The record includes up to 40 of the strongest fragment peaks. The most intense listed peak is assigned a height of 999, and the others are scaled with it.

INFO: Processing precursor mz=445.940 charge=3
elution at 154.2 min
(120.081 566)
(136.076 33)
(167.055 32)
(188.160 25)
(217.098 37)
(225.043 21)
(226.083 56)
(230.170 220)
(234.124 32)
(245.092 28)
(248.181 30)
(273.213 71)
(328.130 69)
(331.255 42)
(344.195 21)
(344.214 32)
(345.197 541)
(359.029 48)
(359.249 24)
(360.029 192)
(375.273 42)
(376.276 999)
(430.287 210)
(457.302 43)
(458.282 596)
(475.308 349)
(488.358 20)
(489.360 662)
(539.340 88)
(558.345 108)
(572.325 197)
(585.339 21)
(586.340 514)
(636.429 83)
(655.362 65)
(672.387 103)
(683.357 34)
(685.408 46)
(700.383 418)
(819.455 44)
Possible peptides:
- [TMT6plex]-DLQNFLK[TMT6plex] | 0.98
Mods: a TMT 6/10/11-plex tag on the N-terminus and a TMT 6/10/11-plex tag on K7 | Calculated mass: 1334.7964 Da | Backbone bonds with an ion: 6 of 6 | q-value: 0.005 | Residues the ladder does not order: none
Explained peaks: 376.276 (y1) | 489.360 (y2) | 458.282 (b2) | 120.081 (immonium F) | 345.197 (b1) | 586.340 (b3) | 700.383 (b4) | 230.170 (intact tag) | 430.287 (a2) | 558.345 (a3) | 672.387 (a4) | 636.429 (y3) | 683.357 (b4-17) | 359.249 (y1-17)

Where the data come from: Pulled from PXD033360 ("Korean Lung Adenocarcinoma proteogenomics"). The material is from Homo sapiens. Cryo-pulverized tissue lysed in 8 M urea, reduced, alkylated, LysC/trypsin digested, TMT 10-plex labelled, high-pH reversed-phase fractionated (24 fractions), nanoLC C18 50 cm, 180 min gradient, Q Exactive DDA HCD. Experimental condition: material: lung tissue; clinical group: never-smoker lung adenocarcinoma without EGFR or ALK alteration; extract: tryptic peptides, high-pH reversed-phase fraction, global proteome; fraction: 16. Digestion was done with trypsin. Spectra from Q Exactive, fragmentation method HCD.